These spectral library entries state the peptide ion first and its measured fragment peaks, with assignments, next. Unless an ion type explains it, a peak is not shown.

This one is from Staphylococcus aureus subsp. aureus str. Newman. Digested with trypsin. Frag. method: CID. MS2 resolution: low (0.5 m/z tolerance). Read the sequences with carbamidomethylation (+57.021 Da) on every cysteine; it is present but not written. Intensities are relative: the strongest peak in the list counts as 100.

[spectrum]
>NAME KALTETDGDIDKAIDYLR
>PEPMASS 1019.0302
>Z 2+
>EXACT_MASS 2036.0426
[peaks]
451.30 (rel. int. 40) y3+
566.34 (rel. int. 11) y4+
679.44 (rel. int. 8) y5+
741.48 (rel. int. 7) b7-H2O+
750.46 (rel. int. 21) y6+
759.43 (rel. int. 38) b7+
862.96 (rel. int. 15) y15++
878.58 (rel. int. 67) y7+
879.66 (rel. int. 17) y7+ M+1
919.51 (rel. int. 20) y16++
931.45 (rel. int. 27) b9+
932.44 (rel. int. 7) b9+ M+1
955.25 (rel. int. 38) y17++
993.69 (rel. int. 23) y8+
1010.04 (rel. int. 14) precursor-H2O++
1044.57 (rel. int. 8) b10+
1106.66 (rel. int. 42) y9+
1107.69 (rel. int. 11) y9+ M+1
1159.65 (rel. int. 39) b11+
1160.63 (rel. int. 9) b11+ M+1
1221.83 (rel. int. 10) y10+
1278.74 (rel. int. 100) y11+
1279.78 (rel. int. 29) y11+ M+1
1287.69 (rel. int. 9) b12+
1393.76 (rel. int. 21) y12+
1471.87 (rel. int. 9) b14+
1494.83 (rel. int. 24) y13+
1495.81 (rel. int. 12) y13+ M+1
1568.93 (rel. int. 10) b15-H2O+
1586.90 (rel. int. 39) b15+
1587.92 (rel. int. 13) b15+ M+1
1623.92 (rel. int. 11) y14+
1724.93 (rel. int. 8) y15+
Confidence: 0.99

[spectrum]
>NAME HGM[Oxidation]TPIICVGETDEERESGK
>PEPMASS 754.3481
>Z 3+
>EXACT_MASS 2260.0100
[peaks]
417.94 (rel. int. 22) y7++
525.98 (rel. int. 27) y9++
589.95 (rel. int. 49) y10++
618.99 (rel. int. 18) y11++
653.38 (rel. int. 20) b6+
766.47 (rel. int. 15) b7+
910.16 (rel. int. 100) y16++
926.46 (rel. int. 17) b8+
949.45 (rel. int. 15) y8+
960.81 (rel. int. 47) y17++
1029.62 (rel. int. 15) b18++
1034.16 (rel. int. 66) y18++
1050.49 (rel. int. 20) y9+
1062.80 (rel. int. 84) y19++
1218.51 (rel. int. 18) y11-H2O+
1236.60 (rel. int. 34) y11+
1237.65 (rel. int. 23) y11+ M+1
Confidence: 0.90